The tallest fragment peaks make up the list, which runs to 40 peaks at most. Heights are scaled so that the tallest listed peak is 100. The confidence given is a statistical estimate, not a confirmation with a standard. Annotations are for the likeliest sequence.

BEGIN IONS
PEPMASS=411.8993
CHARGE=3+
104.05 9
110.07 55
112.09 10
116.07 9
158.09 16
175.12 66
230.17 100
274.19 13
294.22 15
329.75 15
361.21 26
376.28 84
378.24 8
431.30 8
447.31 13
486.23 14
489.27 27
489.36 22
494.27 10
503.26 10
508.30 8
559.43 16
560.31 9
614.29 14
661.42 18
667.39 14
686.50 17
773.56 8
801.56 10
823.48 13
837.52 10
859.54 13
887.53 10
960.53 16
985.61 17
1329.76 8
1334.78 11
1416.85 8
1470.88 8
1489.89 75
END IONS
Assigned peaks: 376.28 = y1; 489.36 = y2; 486.23 = b4; 614.29 = b5; 104.05 = imm(M); 112.09 = imm(R-17); 230.17 = intact tag
Assignment: RAEEQMLK(tmt)
How sure: confident
Mods: a TMT 6/10/11-plex tag on K8; Elemental formula: C49[13C]4H93N14[15N]O16S; Calculated mass: 1232.6750 Da; Precursor error: +0.9 ppm; Intensity explained: 30%; Cleavages seen: 4 of 7; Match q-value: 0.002; Organism: Homo sapiens; Measured neutral mass: 1232.676 Da

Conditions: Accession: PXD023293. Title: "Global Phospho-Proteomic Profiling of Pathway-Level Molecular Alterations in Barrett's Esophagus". The sample derives from Homo sapiens. Experimental condition: material: esophageal biopsy; multiplexed: Barrett's esophagus, paired adjacent normal and non-Barrett's control biopsies. Enzyme: trypsin. Instrument = Q Exactive HF-X. Charge deconvolution was applied to those fragments whose charge was readable.